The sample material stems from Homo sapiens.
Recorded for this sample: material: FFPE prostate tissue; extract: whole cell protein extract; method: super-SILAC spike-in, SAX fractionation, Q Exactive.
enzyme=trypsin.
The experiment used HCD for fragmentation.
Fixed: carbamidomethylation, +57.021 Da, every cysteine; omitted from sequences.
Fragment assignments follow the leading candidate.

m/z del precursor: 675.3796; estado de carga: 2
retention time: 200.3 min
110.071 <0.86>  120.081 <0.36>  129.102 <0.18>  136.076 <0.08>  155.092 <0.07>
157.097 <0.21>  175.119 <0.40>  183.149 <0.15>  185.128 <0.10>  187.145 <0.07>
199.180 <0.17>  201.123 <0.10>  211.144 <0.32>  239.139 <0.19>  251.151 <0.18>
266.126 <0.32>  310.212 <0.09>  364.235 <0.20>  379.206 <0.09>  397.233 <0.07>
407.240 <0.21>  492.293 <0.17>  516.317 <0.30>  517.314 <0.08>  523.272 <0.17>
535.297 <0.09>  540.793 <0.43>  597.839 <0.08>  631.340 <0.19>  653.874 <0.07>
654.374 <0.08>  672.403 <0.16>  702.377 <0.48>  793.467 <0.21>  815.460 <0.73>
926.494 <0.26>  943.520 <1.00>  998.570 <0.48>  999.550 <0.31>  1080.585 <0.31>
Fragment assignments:
y1+ +R	175.12
y4+ +LVE	516.32
y5+ +D	631.34
y6+ +A	702.38
y7+ +L	815.46
y8+ +Q	943.52
y9+ +H	1080.59
y9++	540.79
b1+ +(carb)-L	157.10
b3+ +LH	407.24
b4+ +Q	535.30
y8-NH3+	926.49
a1+	129.10
int LA	185.13
int LH	251.15
int HQ	266.13
int LHQ	379.21
int LHQL	492.29
H immonium	110.07
First choice: (carb)-LLHQLADLVER
Estimated confidence: 0.99
Mods: carbamylation on the N-terminus; Chemical formula: C59H100N18O18; Theoretical neutral mass: 1348.7463 Da; Error: -1.2 ppm; From protein: Retinaldehyde dehydrogenase 3 (ALDH1A3, P47895)